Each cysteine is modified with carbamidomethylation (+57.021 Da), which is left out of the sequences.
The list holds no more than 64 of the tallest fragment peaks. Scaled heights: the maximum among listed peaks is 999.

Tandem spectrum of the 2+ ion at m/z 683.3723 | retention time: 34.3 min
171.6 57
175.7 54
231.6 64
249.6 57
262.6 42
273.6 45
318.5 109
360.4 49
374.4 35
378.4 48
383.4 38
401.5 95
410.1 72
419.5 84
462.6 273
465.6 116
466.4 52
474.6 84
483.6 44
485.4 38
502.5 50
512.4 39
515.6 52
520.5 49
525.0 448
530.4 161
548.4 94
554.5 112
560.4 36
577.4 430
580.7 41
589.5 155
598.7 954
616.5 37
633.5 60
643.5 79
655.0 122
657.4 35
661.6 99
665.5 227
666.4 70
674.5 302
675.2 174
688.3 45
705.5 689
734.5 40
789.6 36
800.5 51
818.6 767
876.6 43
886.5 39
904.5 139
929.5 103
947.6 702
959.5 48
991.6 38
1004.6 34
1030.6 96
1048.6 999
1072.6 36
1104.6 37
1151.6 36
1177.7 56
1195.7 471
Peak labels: 318.5 [b3] | 401.5 [b4-H2O] | 419.5 [b4] | 462.6 [y4] | 465.6 [y8-H2O++] | 474.6 [y8++] | 520.5 [a5] | 525.0 [y9++] | 530.4 [b5-H2O] | 548.4 [b5] | 560.4 [y5-NH3] | 577.4 [y5] | 589.5 [y10-H2O++] | 598.7 [y10++] | 633.5 [a6] | 643.5 [b6-H2O] | 655.0 [y11++] | 661.6 [b6] | 674.5 [prec-H2O++] | 705.5 [y6] | 789.6 [b7] | 800.5 [y7-H2O] | 818.6 [y7] | 876.6 [a8] | 886.5 [b8-H2O] | 904.5 [b8] | 929.5 [y8-H2O] | 947.6 [y8] | 991.6 [b9] | 1030.6 [y9-H2O] | 1048.6 [y9] | 1104.6 [b10] | 1177.7 [y10-H2O] | 1195.7 [y10]
Possible peptides:
* GLFTELKDSISR (prob. 99%)
Elemental formula: C60H100N16O20 | Intensity explained: 82% | Cleavages seen: 10 of 11 | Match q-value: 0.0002 | Order not shown by the fragments: S11-R12

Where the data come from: The sample: run type: fraction series; organism: Candidatus Nanohaloarchaeum antarcticus with Halorubrum lacusprofundi (enrichment co-culture); material: cells (whole cell protein extract); extract: SDS-PAGE gel slice, in-gel trypsin digest; fraction: gel slice below 52 kDa. Digestion was done with trypsin. Data acquired on Orbitrap Fusion Lumos. MS2 resolution: low (0.5 m/z tolerance).